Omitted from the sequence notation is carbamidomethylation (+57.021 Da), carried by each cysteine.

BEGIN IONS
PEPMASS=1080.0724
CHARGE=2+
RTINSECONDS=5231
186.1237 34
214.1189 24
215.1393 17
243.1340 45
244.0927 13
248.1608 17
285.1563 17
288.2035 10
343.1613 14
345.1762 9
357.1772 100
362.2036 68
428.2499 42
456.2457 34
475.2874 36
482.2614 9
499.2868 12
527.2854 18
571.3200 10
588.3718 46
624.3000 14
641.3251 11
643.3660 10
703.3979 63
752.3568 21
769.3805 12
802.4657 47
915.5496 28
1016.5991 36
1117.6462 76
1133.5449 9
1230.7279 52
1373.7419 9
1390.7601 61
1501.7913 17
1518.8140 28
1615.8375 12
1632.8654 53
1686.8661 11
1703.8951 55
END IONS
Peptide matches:
- LENVANQCITTLVDLINTK, probability 0.99
Mods: only the fixed ones | Molecular formula: C92H159N25O32S | Error: -0.1 ppm | Share of listed intensity explained: 96% | Cleavages seen: 16 of 18 | Organism: Entamoeba histolytica
What each peak is: 357.1772 = b3 | 1117.6462 = y10 | 362.2036 = y3 | 703.3979 = y6 | 1390.7601 = y12 | 1703.8951 = y15 | 1632.8654 = y14 | 1230.7279 = y11 | 802.4657 = y7 | 588.3718 = y5 | 243.1340 = b2 | 428.2499 = a4 | 475.2874 = y4 | 1016.5991 = y9 | 456.2457 = b4 | 186.1237 = internal-NV-CO | 915.5496 = y8 | 1518.8140 = y13 | 214.1189 = internal-NV | 752.3568 = b7-NH3 | 527.2854 = b5 | 1501.7913 = y13-NH3 | 215.1393 = a2 | 285.1563 = internal-NVA | 248.1608 = y2 | 343.1613 = internal-ENV | 624.3000 = b6-NH3 | 244.0927 = internal-EN | 499.2868 = a5 | 1615.8375 = y14-NH3 | 769.3805 = b7 | 641.3251 = b6 | 1686.8661 = y15-NH3 | 345.1762 = y3-NH3 | 1373.7419 = y12-NH3

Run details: Sample species: Entamoeba histolytica HM-1:IMSS. The peptides result from digestion with trypsin. Which instrument? Orbitrap Fusion Lumos.